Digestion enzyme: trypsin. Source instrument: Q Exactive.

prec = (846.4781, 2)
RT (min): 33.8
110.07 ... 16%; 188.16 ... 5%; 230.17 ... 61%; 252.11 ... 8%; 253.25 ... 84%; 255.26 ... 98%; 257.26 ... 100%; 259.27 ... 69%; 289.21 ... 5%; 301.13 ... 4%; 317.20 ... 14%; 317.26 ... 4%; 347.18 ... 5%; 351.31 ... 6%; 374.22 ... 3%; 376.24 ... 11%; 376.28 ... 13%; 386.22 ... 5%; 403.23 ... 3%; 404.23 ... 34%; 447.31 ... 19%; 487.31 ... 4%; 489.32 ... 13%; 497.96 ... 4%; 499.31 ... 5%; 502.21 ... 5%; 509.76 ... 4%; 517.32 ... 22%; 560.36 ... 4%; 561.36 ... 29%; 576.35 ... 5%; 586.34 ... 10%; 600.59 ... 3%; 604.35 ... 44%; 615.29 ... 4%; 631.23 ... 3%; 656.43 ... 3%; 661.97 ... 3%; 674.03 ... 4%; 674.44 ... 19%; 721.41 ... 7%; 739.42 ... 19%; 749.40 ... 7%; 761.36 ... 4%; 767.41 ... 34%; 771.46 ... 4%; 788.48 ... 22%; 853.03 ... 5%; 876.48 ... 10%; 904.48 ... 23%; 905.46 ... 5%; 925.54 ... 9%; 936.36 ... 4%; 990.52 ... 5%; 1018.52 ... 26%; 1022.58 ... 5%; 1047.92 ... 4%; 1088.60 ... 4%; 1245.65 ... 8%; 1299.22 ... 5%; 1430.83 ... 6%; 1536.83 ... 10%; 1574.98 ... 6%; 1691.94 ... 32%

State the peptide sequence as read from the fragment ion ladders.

Given a precursor m/z of 846.4781 and a charge of 2+, the neutral mass equals 1690.942 Da.

Starting from water plus a proton (19.018), the y series reads from the C-terminus:
y1 376.28: +357.26 = K(+229.16)
y2 447.31: +71.03 = A
y3 561.36: +114.05 = N
y4 674.44: +113.08 = L/I
y5 788.48: +114.04 = N
y6 925.54: +137.06 = H
y7 1088.60: +163.06 = Y
Final y -> MH+: 603.35 = unidentified residues

b ions: N-terminus first, starting mass one proton (1.007):
b1 317.20: +316.19 = S with the terminal +229.16
b2 404.23: +87.03 = S
b3 517.32: +113.09 = L/I
b4 604.35: +87.03 = S
b5 767.41: +163.06 = Y
b6 904.48: +137.07 = H
b7 1018.52: +114.04 = N
b9 1245.65: +227.13 = a gap consistent with A + R, or L/I + N, or Q + V
MH+ - H2O - last b ion: 428.29 = a gap consistent with A + K(+229.16)

[TMT6plex]-SSISYHNINAK[TMT6plex] is the matched peptide, and its calculated mass is 1690.941 Da. The mass differences alone cannot distinguish L from I.

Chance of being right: 99%
Fragment matches: 110.07 is Imm-H, 230.17 is intact tag, 289.21 is a1, 317.20 is b1, 376.24 is a2, 376.28 is y1, 386.22 is b2-H2O, 404.23 is b2, 447.31 is y2, 489.32 is a3, 499.31 is b3-H2O, 502.21 is int. SYHN, 509.76 is b7 2+, 517.32 is b3, 561.36 is y3, 576.35 is a4, 586.34 is b4-H2O, 604.35 is b4, 656.43 is y4-H2O, 674.44 is y4, 739.42 is a5, 749.40 is b5-H2O, 767.41 is b5, 771.46 is y5-NH3, 788.48 is y5, 876.48 is a6, 904.48 is b6, 925.54 is y6, 990.52 is a7, 1018.52 is b7, 1088.60 is y7, 1245.65 is b9, 1691.94 is precursor